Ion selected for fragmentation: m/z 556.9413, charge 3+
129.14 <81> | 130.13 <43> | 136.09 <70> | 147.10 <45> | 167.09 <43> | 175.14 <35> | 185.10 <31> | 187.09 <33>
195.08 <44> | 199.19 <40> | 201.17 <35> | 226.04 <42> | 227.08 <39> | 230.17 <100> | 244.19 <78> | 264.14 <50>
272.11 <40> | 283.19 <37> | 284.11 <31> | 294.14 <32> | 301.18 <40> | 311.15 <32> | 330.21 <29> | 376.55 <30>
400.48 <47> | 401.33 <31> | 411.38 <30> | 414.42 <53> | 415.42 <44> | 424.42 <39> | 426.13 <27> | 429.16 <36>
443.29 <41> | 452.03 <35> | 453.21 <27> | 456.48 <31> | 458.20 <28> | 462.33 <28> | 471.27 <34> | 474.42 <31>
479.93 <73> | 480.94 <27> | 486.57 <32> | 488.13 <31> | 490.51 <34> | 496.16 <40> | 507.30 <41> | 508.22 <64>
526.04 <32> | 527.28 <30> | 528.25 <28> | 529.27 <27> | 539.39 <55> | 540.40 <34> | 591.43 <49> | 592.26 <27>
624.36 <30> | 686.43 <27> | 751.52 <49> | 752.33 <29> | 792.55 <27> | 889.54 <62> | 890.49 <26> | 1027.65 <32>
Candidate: TQAAGPSS(ph)PPRPPTPK
P(correct): 0.95
Calculated mass: 1667.8032 Da
Share of listed intensity explained: 23%
Cleavages seen: 8 of 15
Source protein: DNA repair protein XRCC1 (Xrcc1, Q60596)
Organism: Mus musculus
Observed mass: 1667.802 Da
Order not shown by the fragments: T1-Q2, A4-G5, P6-S8, P10-R11, P12-T14
Peak labels:
129.14 <81> <y1-H2O> | 130.13 <43> <unassigned> | 136.09 <70> <unassigned> | 147.10 <45> <y1> | 167.09 <43> <unassigned> | 175.14 <35> <unassigned> | 185.10 <31> <unassigned> | 187.09 <33> <unassigned>
195.08 <44> <unassigned> | 199.19 <40> <unassigned> | 201.17 <35> <unassigned> | 226.04 <42> <unassigned> | 227.08 <39> <unassigned> | 230.17 <100> <b2> | 244.19 <78> <y2> | 264.14 <50> <unassigned>
272.11 <40> <unassigned> | 283.19 <37> <b3-H2O> | 284.11 <31> <unassigned> | 294.14 <32> <unassigned> | 301.18 <40> <b3> | 311.15 <32> <unassigned> | 330.21 <29> <unassigned> | 376.55 <30> <unassigned>
400.48 <47> <unassigned> | 401.33 <31> <unassigned> | 411.38 <30> <unassigned> | 414.42 <53> <unassigned> | 415.42 <44> <unassigned> | 424.42 <39> <unassigned> | 426.13 <27> <unassigned> | 429.16 <36> <b5>
443.29 <41> <unassigned> | 452.03 <35> <unassigned> | 453.21 <27> <unassigned> | 456.48 <31> <unassigned> | 458.20 <28> <unassigned> | 462.33 <28> <unassigned> | 471.27 <34> <unassigned> | 474.42 <31> <unassigned>
479.93 <73> <unassigned> | 480.94 <27> <unassigned> | 486.57 <32> <unassigned> | 488.13 <31> <unassigned> | 490.51 <34> <unassigned> | 496.16 <40> <unassigned> | 507.30 <41> <unassigned> | 508.22 <64> <unassigned>
526.04 <32> <unassigned> | 527.28 <30> <unassigned> | 528.25 <28> <unassigned> | 529.27 <27> <unassigned> | 539.39 <55> <y5> | 540.40 <34> <unassigned> | 591.43 <49> <unassigned> | 592.26 <27> <unassigned>
624.36 <30> <unassigned> | 686.43 <27> <unassigned> | 751.52 <49> <unassigned> | 752.33 <29> <unassigned> | 792.55 <27> <y7> | 889.54 <62> <y8> | 890.49 <26> <y8 M+1> | 1027.65 <32> <unassigned>

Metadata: The sample material stems from Mus musculus. Run on Orbitrap Fusion Lumos. Fragment m/z values are accurate only to about 0.5.